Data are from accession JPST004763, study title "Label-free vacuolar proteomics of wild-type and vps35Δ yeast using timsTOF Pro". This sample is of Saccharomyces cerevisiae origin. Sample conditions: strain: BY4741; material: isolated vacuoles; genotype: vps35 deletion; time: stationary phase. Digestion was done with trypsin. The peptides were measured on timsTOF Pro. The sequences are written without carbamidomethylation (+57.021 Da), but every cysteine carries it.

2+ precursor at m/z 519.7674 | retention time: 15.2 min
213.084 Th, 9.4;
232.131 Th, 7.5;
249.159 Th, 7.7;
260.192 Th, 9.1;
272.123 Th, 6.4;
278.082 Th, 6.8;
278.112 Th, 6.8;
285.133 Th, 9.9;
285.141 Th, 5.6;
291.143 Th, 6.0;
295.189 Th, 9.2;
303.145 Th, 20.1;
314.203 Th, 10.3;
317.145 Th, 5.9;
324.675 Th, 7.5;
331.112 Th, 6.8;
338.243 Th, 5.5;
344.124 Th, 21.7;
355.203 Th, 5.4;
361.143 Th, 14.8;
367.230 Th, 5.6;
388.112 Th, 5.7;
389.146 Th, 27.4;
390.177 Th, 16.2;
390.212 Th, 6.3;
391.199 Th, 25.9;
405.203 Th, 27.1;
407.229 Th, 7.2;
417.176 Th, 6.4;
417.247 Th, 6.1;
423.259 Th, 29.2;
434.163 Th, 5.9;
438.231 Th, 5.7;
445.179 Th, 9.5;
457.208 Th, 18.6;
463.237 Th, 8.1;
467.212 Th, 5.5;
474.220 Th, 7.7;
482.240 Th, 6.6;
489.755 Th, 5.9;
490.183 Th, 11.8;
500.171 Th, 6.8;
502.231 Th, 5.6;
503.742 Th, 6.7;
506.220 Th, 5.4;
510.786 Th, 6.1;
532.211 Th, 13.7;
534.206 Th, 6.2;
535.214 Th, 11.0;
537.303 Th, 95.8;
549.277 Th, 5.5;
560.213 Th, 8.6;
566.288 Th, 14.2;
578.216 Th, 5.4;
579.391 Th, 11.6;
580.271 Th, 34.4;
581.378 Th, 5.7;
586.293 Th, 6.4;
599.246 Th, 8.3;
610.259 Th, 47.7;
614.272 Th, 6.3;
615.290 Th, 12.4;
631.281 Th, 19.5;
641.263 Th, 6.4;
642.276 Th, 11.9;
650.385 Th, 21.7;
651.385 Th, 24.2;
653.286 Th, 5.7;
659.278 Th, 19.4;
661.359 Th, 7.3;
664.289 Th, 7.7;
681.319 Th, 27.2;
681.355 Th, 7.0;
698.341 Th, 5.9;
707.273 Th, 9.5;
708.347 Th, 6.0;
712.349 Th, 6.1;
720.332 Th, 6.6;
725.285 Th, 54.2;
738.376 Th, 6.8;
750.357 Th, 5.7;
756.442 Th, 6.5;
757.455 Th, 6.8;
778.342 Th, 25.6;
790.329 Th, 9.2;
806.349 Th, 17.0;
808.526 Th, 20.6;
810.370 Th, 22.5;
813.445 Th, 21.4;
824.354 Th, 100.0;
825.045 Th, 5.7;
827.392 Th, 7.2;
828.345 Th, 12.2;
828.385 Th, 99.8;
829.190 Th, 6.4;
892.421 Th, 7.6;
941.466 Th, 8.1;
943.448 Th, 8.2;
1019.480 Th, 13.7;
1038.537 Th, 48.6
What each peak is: 260.19 = y2; 389.15 = b3; 407.23 = y6 2+; 423.26 = y3; 502.23 = b4; 537.30 = y4; 599.25 = b5-NH3; 650.39 = y5; 813.45 = y6; 892.42 = b7
Possible peptides:
1. (pyro)-QNYLNYIK 99%
Calculated mass: 1037.5182 Da
Precursor mass error: +2.0 ppm
Protein's organism: Saccharomyces cerevisiae
Neutral mass: 1037.520 Da